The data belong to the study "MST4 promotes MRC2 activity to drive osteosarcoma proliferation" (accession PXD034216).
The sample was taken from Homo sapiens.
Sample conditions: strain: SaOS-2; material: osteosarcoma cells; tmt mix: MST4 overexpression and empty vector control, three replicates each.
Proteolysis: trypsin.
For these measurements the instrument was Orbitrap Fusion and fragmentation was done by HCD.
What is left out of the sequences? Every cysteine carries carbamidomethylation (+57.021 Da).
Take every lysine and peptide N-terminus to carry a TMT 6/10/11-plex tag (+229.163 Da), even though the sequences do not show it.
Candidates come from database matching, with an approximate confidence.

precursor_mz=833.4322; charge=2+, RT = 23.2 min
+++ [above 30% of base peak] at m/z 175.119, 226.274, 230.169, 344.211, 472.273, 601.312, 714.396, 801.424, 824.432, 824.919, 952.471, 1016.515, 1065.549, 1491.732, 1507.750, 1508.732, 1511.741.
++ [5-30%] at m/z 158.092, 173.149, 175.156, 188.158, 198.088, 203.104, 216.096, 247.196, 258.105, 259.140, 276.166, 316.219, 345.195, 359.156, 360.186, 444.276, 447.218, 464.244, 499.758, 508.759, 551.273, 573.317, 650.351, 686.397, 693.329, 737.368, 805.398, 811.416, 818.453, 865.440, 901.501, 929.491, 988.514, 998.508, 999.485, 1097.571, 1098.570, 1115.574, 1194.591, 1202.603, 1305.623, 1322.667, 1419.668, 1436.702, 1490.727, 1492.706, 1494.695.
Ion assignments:
175.119	y1+
276.166	y2+
464.244	y4+
551.273	y5+
650.351	y6+
737.368	y7+
865.440	y8+
952.471	y9+
1065.549	y10+
1194.591	y11+
1322.667	y12+
344.211	b1+
472.273	b2+
601.312	b3+
714.396	b4+
801.424	b5+
929.491	b6+
1016.515	b7+
1115.574	b8+
1202.603	b9+
1491.732	b12+
158.092	y1-NH3+
259.140	y2-NH3+
360.186	y3-NH3+
447.218	y4-NH3+
1305.623	y12-NH3+
998.508	b7-H2O+
999.485	b7-NH3+
1097.571	b8-H2O+
1098.570	b8-NH3+
316.219	a1+
444.276	a2+
573.317	a3+
686.397	a4+
824.432	parent-H2O++
824.919	parent-NH3++
198.088	internal-SQ-H2O
203.104	internal-TT
216.096	internal-SQ
258.105	internal-QE
230.169	tag ion
Leading candidate: NQELSQSVSSTTR
ID confidence: firm, 99%
Calculated mass: 1664.8532 Da
Precursor mass error: -2.0 ppm
Bond coverage: 11 of 12
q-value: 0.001
Protein match: TATA element modulatory factor (TMF1, P82094)
Protein positions: 757-769
Taxon: Homo sapiens
Observed mass: 1664.850 Da